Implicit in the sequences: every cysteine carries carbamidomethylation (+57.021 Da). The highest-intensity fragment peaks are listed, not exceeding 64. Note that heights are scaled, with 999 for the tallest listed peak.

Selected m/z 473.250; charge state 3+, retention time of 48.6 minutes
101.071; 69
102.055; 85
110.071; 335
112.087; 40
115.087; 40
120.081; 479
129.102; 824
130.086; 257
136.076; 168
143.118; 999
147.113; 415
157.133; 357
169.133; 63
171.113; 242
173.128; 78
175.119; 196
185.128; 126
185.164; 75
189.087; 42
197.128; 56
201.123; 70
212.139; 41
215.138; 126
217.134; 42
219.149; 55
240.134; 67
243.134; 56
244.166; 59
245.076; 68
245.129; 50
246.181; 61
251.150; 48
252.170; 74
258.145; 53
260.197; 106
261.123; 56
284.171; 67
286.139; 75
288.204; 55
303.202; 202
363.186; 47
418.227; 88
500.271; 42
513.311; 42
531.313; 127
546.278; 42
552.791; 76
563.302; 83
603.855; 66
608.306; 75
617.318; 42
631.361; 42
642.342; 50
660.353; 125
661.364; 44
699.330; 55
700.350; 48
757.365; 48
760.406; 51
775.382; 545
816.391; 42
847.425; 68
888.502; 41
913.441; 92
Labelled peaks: 102.055 [E immonium], 129.102 [y1-H2O], 130.086 [y1-NH3], 147.113 [y1], 157.133 [a2], 185.128 [b2], 260.197 [y2], 500.271 [y4-H2O], 552.791 [y9++], 608.306 [y10-H2O++], 617.318 [y10++], 631.361 [y5], 760.406 [y6], 888.502 [y7]
Sequences that fit:
1. ALESEKELEELK, probability 90%
Chemical formula: C61H104N14O24
Theoretical neutral mass: 1416.7348 Da
Intensity explained: 30%
Cleavages seen: 7 of 11
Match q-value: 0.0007
Precursor neutral mass: 1416.728 Da
Residues whose order the peaks leave open: A1-L2, S4-E5, L8-E10

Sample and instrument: The specimen is from Homo sapiens. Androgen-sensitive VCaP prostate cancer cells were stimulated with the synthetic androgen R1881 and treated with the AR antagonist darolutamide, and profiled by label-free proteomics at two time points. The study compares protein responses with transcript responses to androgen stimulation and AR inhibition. Sample conditions: strain: VCaP; material: prostate cancer cell line. Enzymatic digestion was performed using trypsin. MS instrument: Q Exactive Plus | fragmentation: HCD.